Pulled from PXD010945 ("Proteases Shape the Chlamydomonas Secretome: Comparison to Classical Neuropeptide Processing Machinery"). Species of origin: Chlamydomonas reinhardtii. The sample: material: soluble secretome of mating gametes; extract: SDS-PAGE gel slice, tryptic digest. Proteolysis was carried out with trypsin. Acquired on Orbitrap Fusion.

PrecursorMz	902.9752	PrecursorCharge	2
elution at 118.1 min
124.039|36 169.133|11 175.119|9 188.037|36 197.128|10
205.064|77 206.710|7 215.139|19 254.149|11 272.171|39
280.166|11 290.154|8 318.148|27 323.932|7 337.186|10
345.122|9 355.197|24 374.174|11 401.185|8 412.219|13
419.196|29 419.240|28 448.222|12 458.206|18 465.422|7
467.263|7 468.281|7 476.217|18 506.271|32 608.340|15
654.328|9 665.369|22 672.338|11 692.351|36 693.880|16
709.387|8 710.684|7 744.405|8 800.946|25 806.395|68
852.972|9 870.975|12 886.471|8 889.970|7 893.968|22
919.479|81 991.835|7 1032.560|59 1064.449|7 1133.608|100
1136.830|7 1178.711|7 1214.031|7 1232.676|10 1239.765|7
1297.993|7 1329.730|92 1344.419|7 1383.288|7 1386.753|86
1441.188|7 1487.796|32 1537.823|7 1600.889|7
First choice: GM(ox)LTGPVTILNWSFPR (confidence 99%)
Theoretical neutral mass: 1803.9342 Da | Explained intensity: 82% | Bond coverage: 14 of 15 | Stretches of unproven order: G1-M2
Peaks accounted for:
y1	175.119
y2	272.171
y3	419.240
y4	506.271
y5	692.351
y6	806.395
y7	919.479
y8	1032.560
y9	1133.608
y10	1232.676
y11	1329.730
y11++	665.369
y12	1386.753
y12++	693.880
y13	1487.796
y13++	744.405
y14	1600.889
y14++	800.946
b2	205.064
b3	318.148
b4	419.196
b5	476.217
b7	672.338
b9	886.471
b3-CH4SO	254.149
b4-CH4SO	355.197
b4-H2O	401.185
b5-CH4SO	412.219
b5-H2O	458.206
b7-CH4SO	608.340
b7-H2O	654.328
b8-CH4SO	709.387
a3	290.154
a5	448.222
prec-CH4SO++	870.975
prec-H2O++	893.968
internal-PV-CO	169.133
internal-PV	197.128
internal-LT	215.139